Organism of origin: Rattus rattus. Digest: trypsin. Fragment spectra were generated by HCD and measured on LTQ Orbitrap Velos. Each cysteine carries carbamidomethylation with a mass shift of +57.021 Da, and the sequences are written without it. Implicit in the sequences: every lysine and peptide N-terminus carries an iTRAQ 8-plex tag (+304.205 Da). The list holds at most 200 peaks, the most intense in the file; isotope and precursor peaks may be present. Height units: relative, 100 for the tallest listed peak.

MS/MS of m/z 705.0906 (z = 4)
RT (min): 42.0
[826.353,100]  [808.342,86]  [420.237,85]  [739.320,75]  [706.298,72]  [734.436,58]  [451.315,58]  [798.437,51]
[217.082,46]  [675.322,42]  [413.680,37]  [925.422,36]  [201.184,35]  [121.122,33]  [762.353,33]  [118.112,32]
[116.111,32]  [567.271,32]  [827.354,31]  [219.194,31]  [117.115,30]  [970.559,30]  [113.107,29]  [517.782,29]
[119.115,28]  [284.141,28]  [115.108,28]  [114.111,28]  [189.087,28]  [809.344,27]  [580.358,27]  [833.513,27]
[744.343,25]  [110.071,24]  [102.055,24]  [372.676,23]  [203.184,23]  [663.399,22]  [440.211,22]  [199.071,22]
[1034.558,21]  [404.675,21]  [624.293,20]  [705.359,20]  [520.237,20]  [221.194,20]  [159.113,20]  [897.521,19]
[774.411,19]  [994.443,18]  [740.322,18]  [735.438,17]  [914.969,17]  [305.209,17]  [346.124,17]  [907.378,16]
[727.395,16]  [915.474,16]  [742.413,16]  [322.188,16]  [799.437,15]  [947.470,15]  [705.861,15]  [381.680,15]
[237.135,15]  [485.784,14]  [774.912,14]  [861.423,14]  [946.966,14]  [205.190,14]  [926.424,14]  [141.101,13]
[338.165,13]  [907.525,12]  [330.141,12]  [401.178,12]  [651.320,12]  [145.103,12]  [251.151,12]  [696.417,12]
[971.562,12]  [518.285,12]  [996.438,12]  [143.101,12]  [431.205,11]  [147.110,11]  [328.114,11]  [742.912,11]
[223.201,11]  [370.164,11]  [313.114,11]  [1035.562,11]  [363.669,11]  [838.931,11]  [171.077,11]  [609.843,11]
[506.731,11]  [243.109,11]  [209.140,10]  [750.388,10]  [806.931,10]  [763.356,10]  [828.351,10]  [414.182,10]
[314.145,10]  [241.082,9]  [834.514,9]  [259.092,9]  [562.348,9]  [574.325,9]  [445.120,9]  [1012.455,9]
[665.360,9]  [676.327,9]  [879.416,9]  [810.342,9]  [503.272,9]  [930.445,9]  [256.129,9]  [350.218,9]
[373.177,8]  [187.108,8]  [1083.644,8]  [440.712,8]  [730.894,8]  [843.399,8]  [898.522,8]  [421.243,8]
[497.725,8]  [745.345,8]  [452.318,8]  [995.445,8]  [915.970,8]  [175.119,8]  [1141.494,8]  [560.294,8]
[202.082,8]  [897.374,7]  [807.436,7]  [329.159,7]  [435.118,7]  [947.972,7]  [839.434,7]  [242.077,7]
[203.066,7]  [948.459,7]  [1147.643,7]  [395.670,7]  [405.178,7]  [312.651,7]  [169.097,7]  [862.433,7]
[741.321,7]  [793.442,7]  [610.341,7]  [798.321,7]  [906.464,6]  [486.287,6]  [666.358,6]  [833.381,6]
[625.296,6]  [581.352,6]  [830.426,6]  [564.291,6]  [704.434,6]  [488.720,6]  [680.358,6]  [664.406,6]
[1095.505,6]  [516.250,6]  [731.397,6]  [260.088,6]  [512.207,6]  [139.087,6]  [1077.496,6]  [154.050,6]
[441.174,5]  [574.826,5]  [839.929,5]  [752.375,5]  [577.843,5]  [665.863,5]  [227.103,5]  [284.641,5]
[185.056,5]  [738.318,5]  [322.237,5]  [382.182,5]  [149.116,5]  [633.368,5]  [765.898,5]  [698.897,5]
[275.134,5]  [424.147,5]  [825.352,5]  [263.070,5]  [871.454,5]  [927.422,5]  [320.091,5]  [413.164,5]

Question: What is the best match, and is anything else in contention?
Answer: DM(ox)GDSVSEESNQALHVAM(ox)EK [confident]

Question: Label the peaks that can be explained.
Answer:
y1 +K 451.315
y2 +E 580.358
y3 +M(ox) 727.395
y4 +A 798.437
y6 +HV 1034.558
y6++ 517.782
y7 +L 1147.643
y7++ 574.325
y8++ +A 609.843
y10++ +NQ 730.894
y11++ +S 774.411
y12++ +E 838.931
y14++ +SE 946.966
b1 +D 420.237
b2 +M(ox) 567.271
b3 +G 624.293
b4 +D 739.320
b5 +S 826.353
b6 +V 925.422
b7 +S 1012.455
b8 +E 1141.494
y2-H2O 562.348
y3-CH4SO 663.399
y4-CH4SO 734.436
y6-CH4SO 970.559
y6-CH4SO++ 485.784
y7-CH4SO 1083.644
y8-CH4SO++ 577.843
y9-NH3++ 665.360
y10-CH4SO++ 698.897
y11-CH4SO++ 742.413
y11-NH3++ 765.898
y12-CH4SO++ 806.931
y14-CH4SO++ 914.969
b2-CH4SO 503.272
b3-CH4SO 560.294
b4-CH4SO 675.322
b5-CH4SO 762.353
b5-H2O 808.342
b6-CH4SO 861.423
b7-CH4SO 948.459
b7-H2O 994.443
b8-CH4SO 1077.496
int(SV-CO) 159.113
int(SV-H2O) 169.097
int(DS-H2O) 185.056
int(SV) 187.108
int(SE-CO) 189.087
int(SE-H2O) 199.071
int(SN) 202.082
int(DS) 203.066
int(HV-CO) 209.140
int(SE) 217.082
int(HV) 237.135
int(EE-H2O) 241.082
int(GDS-H2O) 242.077
int(NQ) 243.109
int(LH) 251.151
int(EE) 259.092
int(GDS) 260.088
int(NQA) 314.145
int(M(ox)GD) 320.091
int(ALH) 322.188
int(SEE-H2O) 328.114
int(SNQ) 330.141
int(SEE) 346.124
int(LHV) 350.218
int(SNQA) 401.178
imm(E) 102.055
imm(H) 110.071
intact tag 305.209
tag reporter 113.107
tag reporter 114.111
tag reporter 115.108
tag reporter 116.111
tag reporter 117.115
tag reporter 118.112
tag reporter 119.115
tag reporter 121.122
b1 iso1 421.243
y1 iso1 452.318
y6-CH4SO++ iso1 486.287
y6++ iso1 518.285
y7++ iso1 574.826
y2 iso1 581.352
y8++ iso1 610.341
b3 iso1 625.296
y3-CH4SO iso1 664.406
y9-NH3++ iso1 665.863
y9-NH3++ iso2 666.358
b4-CH4SO iso1 676.327
y10++ iso1 731.397
y4-CH4SO iso1 735.438
b4 iso1 740.322
b4 iso2 741.321
y11-CH4SO++ iso1 742.912
b5-CH4SO iso1 763.356
y11++ iso1 774.912
y4 iso1 799.437
y12-CH4SO++ iso1 807.436
b5-H2O iso1 809.344
b5-H2O iso2 810.342
b5 iso1 827.354
b5 iso2 828.351
y12++ iso1 839.434
y12++ iso2 839.929
b6-CH4SO iso1 862.433
y14-CH4SO++ iso1 915.474
y14-CH4SO++ iso2 915.970
b6 iso1 926.424
b6 iso2 927.422
y14++ iso1 947.470
y14++ iso2 947.972
y6-CH4SO iso1 971.562
b7-H2O iso1 995.445
y6 iso1 1035.562

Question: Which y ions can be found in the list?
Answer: y1, y2, y3, y4, y6, y7, y8, y10, y11, y12 and y14.

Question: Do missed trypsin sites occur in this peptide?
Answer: No missed sites.

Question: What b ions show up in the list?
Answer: b1, b2, b3, b4, b5, b6, b7 and b8.